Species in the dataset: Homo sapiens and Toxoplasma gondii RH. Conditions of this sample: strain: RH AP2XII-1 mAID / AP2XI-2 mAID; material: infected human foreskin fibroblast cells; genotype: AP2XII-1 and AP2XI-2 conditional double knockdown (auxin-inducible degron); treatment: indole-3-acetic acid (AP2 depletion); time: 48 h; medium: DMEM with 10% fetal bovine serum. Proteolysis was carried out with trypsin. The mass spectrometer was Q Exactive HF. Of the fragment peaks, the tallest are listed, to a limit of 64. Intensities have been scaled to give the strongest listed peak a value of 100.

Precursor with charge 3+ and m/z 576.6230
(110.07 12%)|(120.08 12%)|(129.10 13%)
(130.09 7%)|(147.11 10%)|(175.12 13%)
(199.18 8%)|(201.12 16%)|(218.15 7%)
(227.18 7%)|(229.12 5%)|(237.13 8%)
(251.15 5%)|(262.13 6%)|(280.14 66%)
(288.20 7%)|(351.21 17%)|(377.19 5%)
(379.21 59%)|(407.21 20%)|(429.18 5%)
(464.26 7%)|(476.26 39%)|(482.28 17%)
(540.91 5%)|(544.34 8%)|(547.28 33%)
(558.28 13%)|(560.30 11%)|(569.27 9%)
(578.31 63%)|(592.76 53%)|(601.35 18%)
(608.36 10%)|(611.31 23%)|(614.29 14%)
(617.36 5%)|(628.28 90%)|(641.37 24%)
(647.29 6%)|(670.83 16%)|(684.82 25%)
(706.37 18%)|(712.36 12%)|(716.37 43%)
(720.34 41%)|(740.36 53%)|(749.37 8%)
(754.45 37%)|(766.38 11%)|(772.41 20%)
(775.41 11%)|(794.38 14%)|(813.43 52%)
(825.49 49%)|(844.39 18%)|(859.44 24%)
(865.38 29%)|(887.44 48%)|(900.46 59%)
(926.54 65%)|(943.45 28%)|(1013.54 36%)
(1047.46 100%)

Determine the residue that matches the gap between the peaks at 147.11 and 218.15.
Spacing 71.04 -> alanine (A), residue mass 71.04.

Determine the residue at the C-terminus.
Residue: lysine (K).

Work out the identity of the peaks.
110.07: immonium H
120.08: immonium F
129.10: y1-H2O
130.09: y1-NH3
147.11: y1
175.12: b3-H2O^2+
201.12: y2-NH3
218.15: y2
464.26: b4-H2O
482.28: b4
544.34: y6
592.76: b9^2+
611.31: b5
628.28: b10^2+
684.82: b11^2+
712.36: a6
720.34: b12^2+
740.36: b6
887.44: b7
1047.46: b8

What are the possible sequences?
RLPDEEFC[Carbamidomethyl]HAIAAAK
Reliability: secure, 99%

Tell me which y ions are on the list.
y1, y2 and y6.

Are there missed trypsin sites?
1; cleavage was missed after R1.